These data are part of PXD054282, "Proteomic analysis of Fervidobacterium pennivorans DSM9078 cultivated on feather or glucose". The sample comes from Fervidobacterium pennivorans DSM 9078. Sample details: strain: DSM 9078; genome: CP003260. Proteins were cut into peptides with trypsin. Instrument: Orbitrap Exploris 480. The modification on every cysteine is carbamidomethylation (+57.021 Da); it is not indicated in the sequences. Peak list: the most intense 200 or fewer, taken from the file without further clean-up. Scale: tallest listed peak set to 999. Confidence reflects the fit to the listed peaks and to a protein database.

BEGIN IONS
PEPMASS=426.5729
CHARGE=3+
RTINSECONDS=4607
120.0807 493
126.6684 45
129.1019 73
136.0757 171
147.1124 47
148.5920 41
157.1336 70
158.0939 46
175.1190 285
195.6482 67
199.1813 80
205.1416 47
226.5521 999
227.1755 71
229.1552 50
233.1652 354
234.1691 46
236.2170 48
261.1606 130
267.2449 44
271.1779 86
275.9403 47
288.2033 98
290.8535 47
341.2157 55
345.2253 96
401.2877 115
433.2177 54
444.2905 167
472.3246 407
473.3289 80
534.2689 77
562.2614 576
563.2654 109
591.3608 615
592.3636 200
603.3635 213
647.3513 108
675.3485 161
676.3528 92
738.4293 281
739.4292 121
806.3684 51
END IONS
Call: RFEEIMALIR, 0.99
Calculated monoisotopic mass: 1276.6962 Da
Precursor error: +0.5 ppm
Backbone bonds with an ion: 7 of 9
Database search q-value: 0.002
Protein: Valine--tRNA ligase (valS, H9UBI1)
Taxon: Fervidobacterium pennivorans
Neutral mass: 1276.697 Da
Annotated peaks: b4 (562.26), imm. F (120.08), y4 (472.32), y1 (175.12), y5 (603.36), b5 (675.35), y3 (401.29), b4 13C (563.27), a5 (647.35), y2 (288.20), b5 13C (676.35), y2-NH3 (271.18), y4 13C (473.33), a4 (534.27), b3 (433.22), y1-NH3 (158.09)
Another precursor seems to contribute: IFFVGLR/2 at m/z 426.26, with b2 (261.16), y3 (345.23), y4 (444.29), y5 (591.36), y6 (738.43)